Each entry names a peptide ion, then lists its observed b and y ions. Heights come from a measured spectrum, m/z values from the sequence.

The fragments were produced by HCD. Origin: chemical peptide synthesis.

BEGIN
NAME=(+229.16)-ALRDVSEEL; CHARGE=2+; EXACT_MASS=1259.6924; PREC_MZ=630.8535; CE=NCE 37
# m/z (Th) | rel_int | label
132.102 | 21 | y1
261.145 | 5 | y2
301.207 | 9 | b1
343.213 | 100 | b4^2+
392.748 | 8 | b5^2+
414.291 | 7 | b2
436.264 | 11 | b6^2+
500.785 | 67 | b7^2+
565.306 | 87 | b8^2+
685.419 | 7 | b4
847.416 | 6 | y7
960.500 | 7 | y8
1000.562 | 9 | b7
1129.605 | 7 | b8
END

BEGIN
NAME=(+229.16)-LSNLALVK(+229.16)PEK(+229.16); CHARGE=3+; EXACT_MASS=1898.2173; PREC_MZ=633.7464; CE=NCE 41
# m/z (Th) | rel_int | label
301.689 | 1 | y3^2+
343.254 | 22 | b1
376.276 | 32 | y1
430.286 | 11 | b2
480.318 | 13 | y4^2+
505.318 | 8 | y2
529.852 | 9 | y5^2+
544.329 | 32 | b3
586.394 | 9 | y6^2+
602.371 | 100 | y3
621.913 | 8 | y7^2+
649.434 | 22 | b8^2+
657.413 | 30 | b4
678.455 | 4 | y8^2+
728.450 | 47 | b5
735.476 | 3 | y9^2+
762.482 | 3 | b10^2+
778.992 | 10 | y10^2+
841.534 | 32 | b6
940.603 | 20 | b7
959.629 | 15 | y4
1058.697 | 6 | y5
1171.781 | 3 | y6
1242.819 | 3 | y7
END

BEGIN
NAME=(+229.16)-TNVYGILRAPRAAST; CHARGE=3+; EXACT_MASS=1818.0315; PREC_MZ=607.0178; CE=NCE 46
# m/z (Th) | rel_int | label
120.066 | 23 | y1
207.098 | 12 | y2
331.218 | 26 | b1
415.236 | 1 | y8^2+
445.261 | 100 | b2
505.273 | 2 | y5
544.329 | 72 | b3
556.830 | 2 | y11^2+
573.845 | 8 | b8^2+
602.326 | 13 | y6
609.364 | 2 | b9^2+
638.362 | 2 | y12^2+
657.890 | 3 | b10^2+
673.363 | 13 | y7
707.393 | 16 | b4
744.918 | 2 | y14^2+
764.414 | 39 | b5
850.494 | 4 | b14^2+
877.498 | 8 | b6
990.582 | 3 | b7
1112.653 | 1 | y11
END

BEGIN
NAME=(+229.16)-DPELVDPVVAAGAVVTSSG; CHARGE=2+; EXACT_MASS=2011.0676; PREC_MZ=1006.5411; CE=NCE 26
# m/z (Th) | rel_int | label
250.103 | 10 | y3
345.197 | 14 | b1
351.151 | 19 | y4
450.219 | 24 | y5
549.288 | 10 | y6
684.377 | 14 | b4
783.445 | 52 | b5
819.421 | 10 | y10
898.472 | 100 | b6
1094.593 | 48 | b8
1193.661 | 67 | b9
1264.699 | 38 | b10
1335.736 | 33 | b11
1392.757 | 14 | b12
1463.794 | 33 | b13
1562.863 | 24 | b14
END